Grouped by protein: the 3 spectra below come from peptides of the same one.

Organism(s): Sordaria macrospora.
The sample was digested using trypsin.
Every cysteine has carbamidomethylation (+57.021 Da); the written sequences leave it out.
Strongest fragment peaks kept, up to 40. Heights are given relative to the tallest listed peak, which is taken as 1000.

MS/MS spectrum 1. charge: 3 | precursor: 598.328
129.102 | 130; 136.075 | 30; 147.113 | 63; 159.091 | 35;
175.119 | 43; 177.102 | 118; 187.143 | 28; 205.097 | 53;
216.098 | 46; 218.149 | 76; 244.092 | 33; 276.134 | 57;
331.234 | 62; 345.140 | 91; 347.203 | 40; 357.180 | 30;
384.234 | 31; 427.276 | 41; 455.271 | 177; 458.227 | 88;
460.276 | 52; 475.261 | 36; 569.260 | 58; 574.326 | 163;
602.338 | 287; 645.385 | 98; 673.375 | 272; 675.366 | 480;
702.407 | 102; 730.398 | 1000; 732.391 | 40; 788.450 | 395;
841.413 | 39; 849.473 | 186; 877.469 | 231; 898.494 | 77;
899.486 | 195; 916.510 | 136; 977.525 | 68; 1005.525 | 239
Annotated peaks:
147.113: y1 +K
218.149: y2 +A
331.234: y3 +L
460.276: y4 +E
675.366: y6 +TN
788.450: y7 +I
916.510: y8 +Q
384.234: b3 +RLN
455.271: b4 +A
602.338: b5 +F
673.375: b6 +A
730.398: b7 +G
877.469: b8 +F
1005.525: b9 +Q
129.102: y1-H2O
898.494: y8-H2O
899.486: y8-NH3
427.276: a4
645.385: a6
702.407: a7
849.473: a8
977.525: a9
177.102: int(GF-CO)
205.097: int(GF)
216.098: int(TN)
244.092: int(NE)
276.134: int(FQ)
345.140: int(TNE)
458.227: int(ITNE)
Likeliest peptide: RLNAFAGFQITNELAK
Confidence in the match: 0.99
Lower-ranked matches: nothing close

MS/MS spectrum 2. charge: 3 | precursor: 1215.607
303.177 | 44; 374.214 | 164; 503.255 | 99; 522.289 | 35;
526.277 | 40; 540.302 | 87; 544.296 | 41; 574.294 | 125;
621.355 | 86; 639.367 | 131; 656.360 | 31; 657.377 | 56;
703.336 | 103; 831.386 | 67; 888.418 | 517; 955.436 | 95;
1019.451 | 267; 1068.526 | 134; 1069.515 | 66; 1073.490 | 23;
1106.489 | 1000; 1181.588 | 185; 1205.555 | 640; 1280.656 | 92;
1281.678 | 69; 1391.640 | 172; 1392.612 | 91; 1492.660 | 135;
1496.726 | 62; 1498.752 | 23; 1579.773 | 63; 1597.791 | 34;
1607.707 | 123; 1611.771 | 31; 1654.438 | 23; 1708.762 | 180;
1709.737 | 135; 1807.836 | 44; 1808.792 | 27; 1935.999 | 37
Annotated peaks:
303.177: y2 +QR
374.214: y3 +A
503.255: y4 +E
574.294: y5 +A
703.336: y6 +E
831.386: y7 +Q
888.418: y8 +G
1019.451: y9 +M
1106.489: y10 +S
1205.555: y11 +V
1391.640: y12 +W
1492.660: y13 +T
1607.707: y14 +D
1708.762: y15 +T
1807.836: y16 +V
657.377: b6
540.302: b5-H2O
639.367: b6-H2O
Likeliest peptide: LIETTVPEEAVKDADILVTDTWVSMGQEAEAQR
Confidence in the match: 0.99
Lower-ranked matches: nothing close

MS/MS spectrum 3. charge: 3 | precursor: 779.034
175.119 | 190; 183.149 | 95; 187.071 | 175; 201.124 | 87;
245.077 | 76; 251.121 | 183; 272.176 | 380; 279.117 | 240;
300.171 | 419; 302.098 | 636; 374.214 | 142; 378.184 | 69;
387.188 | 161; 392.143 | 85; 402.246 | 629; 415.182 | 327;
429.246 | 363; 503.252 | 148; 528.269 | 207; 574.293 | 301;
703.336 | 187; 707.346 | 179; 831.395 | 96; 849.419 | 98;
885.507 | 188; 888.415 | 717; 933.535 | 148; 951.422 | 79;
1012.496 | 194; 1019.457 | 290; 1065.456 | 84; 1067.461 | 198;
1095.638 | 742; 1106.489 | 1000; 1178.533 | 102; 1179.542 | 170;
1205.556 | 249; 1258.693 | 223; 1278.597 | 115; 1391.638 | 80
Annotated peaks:
175.119: y1 +R
374.214: y3 +AQ
503.252: y4 +E
574.293: y5 +A
703.336: y6 +E
831.395: y7 +Q
888.415: y8 +G
1019.457: y9 +M
1106.489: y10 +S
1205.556: y11 +V
1391.638: y12 +W
187.071: b2 +DA
302.098: b3 +D
415.182: b4 +I
528.269: b5 +L
387.188: a4
201.124: int(VT)
Likeliest peptide: DADILVTDTWVSMGQEAEAQR
Confidence in the match: 0.99
Lower-ranked matches: nothing close

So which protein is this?
Ornithine carbamoyltransferase, mitochondrial (SMACR_02389, A0A8S8ZQK0).

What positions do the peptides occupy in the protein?
LIETTVPEEAVKDADILVTDTWVSMGQEAEAQR (256-288), DADILVTDTWVSMGQEAEAQR (268-288), RLNAFAGFQITNELAK (289-304).

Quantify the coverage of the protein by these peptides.
The covered part amounts to 49 of 363 residues (13%).